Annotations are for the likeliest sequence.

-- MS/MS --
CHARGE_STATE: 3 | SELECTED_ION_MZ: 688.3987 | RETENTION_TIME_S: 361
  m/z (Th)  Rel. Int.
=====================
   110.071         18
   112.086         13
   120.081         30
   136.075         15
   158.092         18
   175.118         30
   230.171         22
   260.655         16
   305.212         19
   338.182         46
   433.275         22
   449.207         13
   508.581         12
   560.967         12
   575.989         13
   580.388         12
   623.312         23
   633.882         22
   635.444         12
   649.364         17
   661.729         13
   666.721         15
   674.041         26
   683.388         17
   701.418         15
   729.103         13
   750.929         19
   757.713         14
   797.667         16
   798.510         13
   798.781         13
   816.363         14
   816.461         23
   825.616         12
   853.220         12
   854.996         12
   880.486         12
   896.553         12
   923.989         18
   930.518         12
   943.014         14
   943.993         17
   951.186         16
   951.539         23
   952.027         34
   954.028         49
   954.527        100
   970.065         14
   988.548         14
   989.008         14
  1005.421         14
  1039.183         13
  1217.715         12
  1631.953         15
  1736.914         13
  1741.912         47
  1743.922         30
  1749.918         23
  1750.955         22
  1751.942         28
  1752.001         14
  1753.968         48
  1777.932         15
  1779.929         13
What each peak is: {"y1+ +R": 175.12, "y2+ +Y": 338.18, "y5+ +GVE": 623.31, "y8++ +LK(+304.21)E": 649.36, "b1+ +(+304.21)-Q": 433.28, "y1-NH3+": 158.09, "y3-H2O+": 449.21, "b10-NH3++": 855.00, "imm R-NH3": 112.09, "imm F": 120.08, "imm Y": 136.08, "intact tag": 305.21}
Best candidate: (+304.21)-QSFVLK(+304.21)EGVEYR
Confidence in the match: 0.90
Chemical formula: C82[13C]14H153N19[15N]4O26
Precursor error: +1.7 ppm
Cleavages seen: 5 of 11
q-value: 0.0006
Protein match: Rho GDP-dissociation inhibitor 1 (ARHGDIA, P52565)
Protein positions: 100-111
Organism: Homo sapiens
Precursor neutral mass: 2062.174 Da

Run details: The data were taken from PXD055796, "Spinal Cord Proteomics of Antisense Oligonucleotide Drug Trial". Species of origin: Homo sapiens. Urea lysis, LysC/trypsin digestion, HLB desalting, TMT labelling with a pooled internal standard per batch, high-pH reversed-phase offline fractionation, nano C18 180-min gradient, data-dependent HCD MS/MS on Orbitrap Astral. The digesting enzyme was trypsin. MS/MS on Orbitrap Astral, fragmentation by HCD.